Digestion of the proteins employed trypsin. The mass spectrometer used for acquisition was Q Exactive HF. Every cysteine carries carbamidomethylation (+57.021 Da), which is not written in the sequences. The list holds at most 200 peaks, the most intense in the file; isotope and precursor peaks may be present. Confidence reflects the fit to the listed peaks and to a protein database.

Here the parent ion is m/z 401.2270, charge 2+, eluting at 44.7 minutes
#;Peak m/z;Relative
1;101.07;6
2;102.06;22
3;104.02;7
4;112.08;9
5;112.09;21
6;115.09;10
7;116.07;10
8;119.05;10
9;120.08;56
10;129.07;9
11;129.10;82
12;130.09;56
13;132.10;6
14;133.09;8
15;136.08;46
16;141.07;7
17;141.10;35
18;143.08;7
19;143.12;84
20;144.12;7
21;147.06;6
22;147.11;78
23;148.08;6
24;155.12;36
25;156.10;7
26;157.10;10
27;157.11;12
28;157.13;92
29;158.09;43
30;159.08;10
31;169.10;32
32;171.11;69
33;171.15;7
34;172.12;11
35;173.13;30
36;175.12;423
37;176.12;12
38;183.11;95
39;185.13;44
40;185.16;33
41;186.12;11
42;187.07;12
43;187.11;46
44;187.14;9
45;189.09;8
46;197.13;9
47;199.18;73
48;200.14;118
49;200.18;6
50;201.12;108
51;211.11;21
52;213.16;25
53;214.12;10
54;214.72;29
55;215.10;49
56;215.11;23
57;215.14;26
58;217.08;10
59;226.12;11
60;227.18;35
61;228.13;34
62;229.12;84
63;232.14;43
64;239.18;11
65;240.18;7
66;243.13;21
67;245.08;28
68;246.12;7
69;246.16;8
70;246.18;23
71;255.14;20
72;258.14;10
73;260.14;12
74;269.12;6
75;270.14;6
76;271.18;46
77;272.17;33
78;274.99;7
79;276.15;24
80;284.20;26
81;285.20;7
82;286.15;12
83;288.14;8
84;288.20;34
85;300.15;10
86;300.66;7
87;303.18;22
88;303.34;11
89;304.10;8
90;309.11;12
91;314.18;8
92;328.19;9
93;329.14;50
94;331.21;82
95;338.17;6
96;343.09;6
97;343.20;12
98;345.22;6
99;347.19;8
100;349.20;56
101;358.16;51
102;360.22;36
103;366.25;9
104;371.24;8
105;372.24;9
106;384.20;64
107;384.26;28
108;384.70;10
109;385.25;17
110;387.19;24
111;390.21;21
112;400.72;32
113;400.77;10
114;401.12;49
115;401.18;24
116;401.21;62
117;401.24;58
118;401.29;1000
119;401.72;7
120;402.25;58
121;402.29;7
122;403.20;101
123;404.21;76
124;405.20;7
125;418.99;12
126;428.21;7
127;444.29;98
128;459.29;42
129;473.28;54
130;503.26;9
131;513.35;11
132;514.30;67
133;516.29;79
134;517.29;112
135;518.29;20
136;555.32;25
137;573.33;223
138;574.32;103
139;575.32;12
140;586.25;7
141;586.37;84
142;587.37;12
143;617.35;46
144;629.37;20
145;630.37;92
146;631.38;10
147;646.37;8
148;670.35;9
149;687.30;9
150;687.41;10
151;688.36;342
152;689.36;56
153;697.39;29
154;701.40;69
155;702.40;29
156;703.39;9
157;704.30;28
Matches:
1) IDELVGR: very strong, 99%
Chemical formula: C34H60N10O12 | Monoisotopic mass: 800.4392 Da | Precursor error: +0.3 ppm | Explained intensity: 26% | Cleavages seen: 6 of 6 | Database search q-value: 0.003 | Observed mass: 800.439 Da | Order taken from the database: none
Peaks accounted for:
m/z 175.12: y1
m/z 688.36: y6
m/z 573.33: y5
m/z 201.12: a2
m/z 444.29: y4
m/z 229.12: b2
m/z 331.21: y3
m/z 689.36: y6 M+1
m/z 358.16: b3
m/z 158.09: y1-NH3
m/z 232.14: y2
m/z 555.32: y5-H2O
m/z 215.11: y2-NH3
m/z 102.06: E immonium
m/z 211.11: b2-H2O
m/z 112.09: R-NH3 immonium
m/z 176.12: y1 M+1
m/z 157.11: y1-H2O
m/z 670.35: y6-H2O
m/z 314.18: y3-NH3